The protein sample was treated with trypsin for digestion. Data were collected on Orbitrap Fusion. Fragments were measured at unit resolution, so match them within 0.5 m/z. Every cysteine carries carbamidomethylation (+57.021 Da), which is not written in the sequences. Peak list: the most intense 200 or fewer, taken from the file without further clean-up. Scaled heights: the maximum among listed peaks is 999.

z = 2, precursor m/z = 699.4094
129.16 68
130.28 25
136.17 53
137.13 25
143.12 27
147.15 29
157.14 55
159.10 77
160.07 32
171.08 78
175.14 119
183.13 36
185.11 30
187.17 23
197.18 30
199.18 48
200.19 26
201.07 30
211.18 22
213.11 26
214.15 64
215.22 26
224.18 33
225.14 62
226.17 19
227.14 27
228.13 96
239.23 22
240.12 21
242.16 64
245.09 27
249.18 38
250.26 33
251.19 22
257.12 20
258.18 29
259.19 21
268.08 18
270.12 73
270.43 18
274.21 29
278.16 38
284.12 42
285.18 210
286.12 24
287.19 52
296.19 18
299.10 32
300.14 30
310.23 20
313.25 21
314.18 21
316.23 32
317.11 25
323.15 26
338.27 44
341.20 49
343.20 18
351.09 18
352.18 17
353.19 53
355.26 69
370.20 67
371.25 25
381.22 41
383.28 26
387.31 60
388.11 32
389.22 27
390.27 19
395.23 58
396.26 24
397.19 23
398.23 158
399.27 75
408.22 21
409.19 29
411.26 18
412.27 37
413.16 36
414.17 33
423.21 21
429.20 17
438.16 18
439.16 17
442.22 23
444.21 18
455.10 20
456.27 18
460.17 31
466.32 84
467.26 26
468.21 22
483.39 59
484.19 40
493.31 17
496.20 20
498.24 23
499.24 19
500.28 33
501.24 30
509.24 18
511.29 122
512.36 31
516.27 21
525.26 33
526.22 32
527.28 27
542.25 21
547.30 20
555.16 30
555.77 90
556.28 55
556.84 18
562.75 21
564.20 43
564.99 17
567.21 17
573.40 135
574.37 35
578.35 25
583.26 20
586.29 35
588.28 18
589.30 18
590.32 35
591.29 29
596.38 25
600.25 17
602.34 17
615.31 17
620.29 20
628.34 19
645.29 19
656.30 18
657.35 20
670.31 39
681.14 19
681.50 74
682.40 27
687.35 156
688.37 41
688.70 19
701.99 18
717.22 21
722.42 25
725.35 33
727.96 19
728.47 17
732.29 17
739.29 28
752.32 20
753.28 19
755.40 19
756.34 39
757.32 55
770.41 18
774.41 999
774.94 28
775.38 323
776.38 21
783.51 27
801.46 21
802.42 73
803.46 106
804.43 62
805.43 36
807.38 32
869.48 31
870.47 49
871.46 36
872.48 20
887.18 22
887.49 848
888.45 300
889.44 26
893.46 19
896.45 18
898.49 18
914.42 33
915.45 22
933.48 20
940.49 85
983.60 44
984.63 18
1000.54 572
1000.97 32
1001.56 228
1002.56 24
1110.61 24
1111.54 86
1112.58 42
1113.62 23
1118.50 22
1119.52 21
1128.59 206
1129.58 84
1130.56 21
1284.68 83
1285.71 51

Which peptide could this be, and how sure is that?
- IGVQLISNGEIVR, probability 99%

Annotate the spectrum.
143.12 is a2; 171.08 is b2; 175.14 is y1; 242.16 is a3; 270.12 is b3; 274.21 is y2; 381.22 is b4-NH3; 387.31 is y3; 398.23 is b4; 498.24 is y4-H2O; 511.29 is b5; 512.36 is b5 M+1; 516.27 is y4; 555.77 is y10-H2O(2+); 573.40 is y5; 574.37 is y5 M+1; 670.31 is y6-NH3; 687.35 is y6; 688.37 is y6 M+1; 756.34 is y7-H2O; 757.32 is y7-NH3; 774.41 is y7; 869.48 is y8-H2O; 870.47 is y8-NH3; 887.49 is y8; 888.45 is y8 M+1; 1000.54 is y9; 1110.61 is y10-H2O; 1111.54 is y10-NH3; 1112.58 is y10-NH3 M+1; 1128.59 is y10; 1129.58 is y10 M+1; 1284.68 is y12; 1285.71 is y12 M+1

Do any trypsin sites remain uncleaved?
It has none.

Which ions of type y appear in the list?
y1, y2, y3, y4, y5, y6, y7, y8, y9, y10 and y12.

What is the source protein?
Zinc metalloprotease (Tery_3268, Q10ZE4), residues 209 to 221.